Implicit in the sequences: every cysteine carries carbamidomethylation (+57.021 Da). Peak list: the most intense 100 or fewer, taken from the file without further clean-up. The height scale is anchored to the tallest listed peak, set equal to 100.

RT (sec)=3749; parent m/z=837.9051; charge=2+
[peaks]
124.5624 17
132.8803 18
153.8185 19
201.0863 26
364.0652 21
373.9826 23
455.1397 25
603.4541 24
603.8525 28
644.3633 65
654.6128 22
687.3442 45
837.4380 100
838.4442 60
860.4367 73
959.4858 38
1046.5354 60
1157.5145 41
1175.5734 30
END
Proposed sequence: AETPTESVSEPEVATK
Conf.: 90%
Molecular formula: C70H115N17O30
Calculated mass: 1673.7996 Da
Matched intensity: 41%
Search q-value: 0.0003
Protein: DNA ligase 1 (LIG1, P18858)
Organism: Homo sapiens
Neutral mass: 1673.796 Da
Identified fragments: 201.0863: b2, 644.3633: y6, 687.3442: y13(2+), 860.4367: y8, 1046.5354: y10, 1175.5734: y11

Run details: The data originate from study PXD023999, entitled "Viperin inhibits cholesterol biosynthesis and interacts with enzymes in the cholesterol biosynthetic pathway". The sample originates from Homo sapiens. Experimental condition: strain: HEK293T; material: cells; genotype: 3x-FLAG empty vector; treatment: anti-FLAG pull-down; extract: anti-FLAG immunoprecipitation. Proteins were cut into peptides with trypsin. Instrument used: Orbitrap Fusion. Fragmentation used: HCD.